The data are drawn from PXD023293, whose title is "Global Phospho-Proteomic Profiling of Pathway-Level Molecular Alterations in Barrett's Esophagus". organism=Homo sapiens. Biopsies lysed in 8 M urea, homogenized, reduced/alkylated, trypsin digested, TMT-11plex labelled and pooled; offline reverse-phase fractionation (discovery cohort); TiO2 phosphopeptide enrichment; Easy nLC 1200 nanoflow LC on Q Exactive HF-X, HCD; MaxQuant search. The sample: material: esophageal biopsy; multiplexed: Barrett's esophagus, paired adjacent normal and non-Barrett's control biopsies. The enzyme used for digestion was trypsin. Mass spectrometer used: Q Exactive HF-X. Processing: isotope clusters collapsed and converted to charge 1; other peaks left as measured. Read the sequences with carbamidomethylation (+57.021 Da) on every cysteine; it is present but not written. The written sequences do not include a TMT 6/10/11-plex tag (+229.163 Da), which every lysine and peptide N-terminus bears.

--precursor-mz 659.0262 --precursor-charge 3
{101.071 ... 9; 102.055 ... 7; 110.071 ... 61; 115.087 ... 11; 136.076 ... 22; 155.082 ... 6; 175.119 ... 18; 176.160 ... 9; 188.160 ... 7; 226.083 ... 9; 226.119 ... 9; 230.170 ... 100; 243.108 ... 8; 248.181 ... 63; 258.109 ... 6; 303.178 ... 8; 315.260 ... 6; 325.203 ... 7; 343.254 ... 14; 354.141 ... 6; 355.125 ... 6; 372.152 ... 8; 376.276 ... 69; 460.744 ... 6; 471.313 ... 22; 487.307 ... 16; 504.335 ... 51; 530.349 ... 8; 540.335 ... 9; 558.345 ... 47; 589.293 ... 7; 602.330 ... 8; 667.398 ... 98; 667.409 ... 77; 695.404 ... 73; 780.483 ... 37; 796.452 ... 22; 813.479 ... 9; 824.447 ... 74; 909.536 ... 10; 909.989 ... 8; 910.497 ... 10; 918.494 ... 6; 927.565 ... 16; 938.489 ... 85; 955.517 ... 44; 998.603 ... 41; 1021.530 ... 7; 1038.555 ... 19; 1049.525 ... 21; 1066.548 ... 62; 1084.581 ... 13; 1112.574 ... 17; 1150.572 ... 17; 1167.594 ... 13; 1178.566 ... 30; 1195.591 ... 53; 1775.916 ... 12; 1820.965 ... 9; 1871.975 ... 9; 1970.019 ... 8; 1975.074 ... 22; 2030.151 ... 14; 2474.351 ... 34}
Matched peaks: 376.276 = y1; 504.335 = y2; 667.398 = y3; 780.483 = y4; 343.254 = b1; 471.313 = b2; 558.345 = b3; 695.404 = b4; 824.447 = b5; 938.489 = b6; 1066.548 = b7; 1195.591 = b8; 487.307 = y2-NH3; 540.335 = b3-H2O; 460.744 = b6-H2O^2+; 1049.525 = b7-NH3; 1178.566 = b8-NH3; 589.293 = b8-H2O^2+; 315.260 = a1; 530.349 = a3; 667.409 = a4; 796.452 = a5; 910.497 = a6; 1038.555 = a7; 1167.594 = a8; 1975.074 = prec; 243.108 = internal NQ; 258.109 = internal QE; 354.141 = internal SHE; 372.152 = internal ENQ; 101.071 = imm. Q; 102.055 = imm. E; 110.071 = imm. H; 136.076 = imm. Y; 230.170 = whole tag
Proposed peptide: LQSHENQEIYQK
Reliability: 99%
Formula: C81[13C]8H141N21[15N]2O27; Precursor error: -0.4 ppm; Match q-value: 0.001